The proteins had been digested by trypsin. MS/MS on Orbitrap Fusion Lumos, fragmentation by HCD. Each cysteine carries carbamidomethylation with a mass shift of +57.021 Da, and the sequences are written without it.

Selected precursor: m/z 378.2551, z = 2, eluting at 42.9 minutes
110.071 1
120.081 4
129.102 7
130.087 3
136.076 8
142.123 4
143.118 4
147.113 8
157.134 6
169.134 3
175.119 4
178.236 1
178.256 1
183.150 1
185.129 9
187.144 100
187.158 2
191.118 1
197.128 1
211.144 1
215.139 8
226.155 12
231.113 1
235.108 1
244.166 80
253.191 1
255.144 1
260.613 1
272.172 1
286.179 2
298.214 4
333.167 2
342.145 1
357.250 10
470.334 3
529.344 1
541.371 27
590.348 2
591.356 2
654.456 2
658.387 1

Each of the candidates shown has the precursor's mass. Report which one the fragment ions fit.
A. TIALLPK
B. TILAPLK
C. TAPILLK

Option A, TIALLPK. Count the b and y ions that match: 8 for A, 5 for B and 2 for C.

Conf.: high, 99%
Peak identities: 147.113 (y1 +K); 244.166 (y2 +P); 357.250 (y3 +L); 470.334 (y4 +L); 541.371 (y5 +A); 654.456 (y6 +I); 215.139 (b2 +TI); 286.179 (b3 +A); 129.102 (y1-H2O); 130.087 (y1-NH3); 226.155 (y2-H2O); 197.128 (b2-H2O); 187.144 (a2); 157.134 (internal-IA-CO); 183.150 (internal-LP-CO); 185.129 (internal-IA); 211.144 (internal-LP); 298.214 (internal-IAL)